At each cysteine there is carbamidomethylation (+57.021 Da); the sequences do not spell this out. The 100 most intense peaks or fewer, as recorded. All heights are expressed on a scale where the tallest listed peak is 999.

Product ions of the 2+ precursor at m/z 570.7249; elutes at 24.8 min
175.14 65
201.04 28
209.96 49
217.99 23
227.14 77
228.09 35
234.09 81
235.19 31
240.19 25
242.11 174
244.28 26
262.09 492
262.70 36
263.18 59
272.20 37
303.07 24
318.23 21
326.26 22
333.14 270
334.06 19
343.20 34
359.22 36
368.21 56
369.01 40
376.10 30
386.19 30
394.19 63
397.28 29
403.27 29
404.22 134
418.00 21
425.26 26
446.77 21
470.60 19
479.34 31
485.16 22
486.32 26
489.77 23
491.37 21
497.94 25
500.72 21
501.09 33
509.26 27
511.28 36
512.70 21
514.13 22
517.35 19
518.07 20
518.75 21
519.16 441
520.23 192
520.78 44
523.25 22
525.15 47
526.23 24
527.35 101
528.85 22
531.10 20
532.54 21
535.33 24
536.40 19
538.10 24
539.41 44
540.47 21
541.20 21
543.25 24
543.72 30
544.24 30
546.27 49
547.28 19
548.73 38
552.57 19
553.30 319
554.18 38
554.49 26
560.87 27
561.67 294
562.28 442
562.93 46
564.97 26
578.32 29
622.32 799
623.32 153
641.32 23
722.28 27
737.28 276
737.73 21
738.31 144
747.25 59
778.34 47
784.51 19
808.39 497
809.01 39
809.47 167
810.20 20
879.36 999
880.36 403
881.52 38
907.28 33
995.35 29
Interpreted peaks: y3 = 394.19, y4 = 525.15, y5 = 622.32, y6 = 737.28, y7 = 808.39, y8 = 879.36, b2 = 262.09, b3 = 333.14, b4 = 404.22, b5 = 519.16, b7 = 747.25, b8 = 907.28, b4-H2O = 386.19, a2 or y2 = 234.09, precursor-H2O 2+ = 561.67, y5 M+1 = 623.32, y8 M+1 = 880.36
Peptide matches:
1. TCAADPMCSK [very strong]
Modified residues: only the fixed ones
Error: -5.0 ppm
Share of listed intensity explained: 57%
Measured neutral mass: 1139.435 Da
Residues whose order the peaks leave open: T1-C2, S9-K10

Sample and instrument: The biological material was derived from Prymnesium parvum. Digestion protease: trypsin. Instrument used: Orbitrap Fusion. Fragmentation used: CID. Fragment masses are of low resolution, good to about 0.5 m/z.